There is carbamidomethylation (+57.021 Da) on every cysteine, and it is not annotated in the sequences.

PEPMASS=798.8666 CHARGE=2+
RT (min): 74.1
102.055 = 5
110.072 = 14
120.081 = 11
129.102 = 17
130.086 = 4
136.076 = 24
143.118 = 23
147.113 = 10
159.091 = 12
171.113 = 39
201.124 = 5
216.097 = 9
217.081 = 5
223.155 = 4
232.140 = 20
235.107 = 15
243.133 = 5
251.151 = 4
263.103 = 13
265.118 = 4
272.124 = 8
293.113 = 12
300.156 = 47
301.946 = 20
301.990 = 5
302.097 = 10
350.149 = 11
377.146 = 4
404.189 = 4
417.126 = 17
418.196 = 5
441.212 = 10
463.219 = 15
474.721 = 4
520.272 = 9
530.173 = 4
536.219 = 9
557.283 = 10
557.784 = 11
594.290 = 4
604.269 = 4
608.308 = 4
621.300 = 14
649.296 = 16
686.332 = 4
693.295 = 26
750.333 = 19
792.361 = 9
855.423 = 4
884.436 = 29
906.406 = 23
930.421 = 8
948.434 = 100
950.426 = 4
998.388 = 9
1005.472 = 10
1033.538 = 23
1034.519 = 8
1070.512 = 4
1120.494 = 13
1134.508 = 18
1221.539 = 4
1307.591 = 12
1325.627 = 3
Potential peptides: {"GLEYWPTPM(ox)EETK": "very high, 99%"}
Modifications: oxidation on M9 | Chemical formula: C72H105N15O24S | Precursor neutral mass: 1595.719 Da | Order taken from the database: G1-L2, P6-T7, P8-T12
Ions assigned: E immonium 102.055, y1-H2O 129.102, y1-NH3 130.086, Y immonium 136.076, a2 143.118, y1 147.113, W immonium 159.091, b2 171.113, int(LE) 243.133, int(EY-CO) 265.118, int(EY) 293.113, b3 300.156, int(YW) 350.149, b4 463.219, y8^2 474.721, a5 621.300, b5 649.296, y6-CH4SO 686.332, y6 750.333, y8-CH4SO 884.436, y8-H2O 930.421, y8 948.434, y9-CH4SO 1070.512, y9 1134.508

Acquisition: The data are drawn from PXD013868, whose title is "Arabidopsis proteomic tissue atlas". The sample is from Arabidopsis thaliana. Sample details: strain: Columbia-0; genotype: wild type. Protein cleavage by trypsin. Fragmentation was carried out by HCD, with Q Exactive HF as the instrument.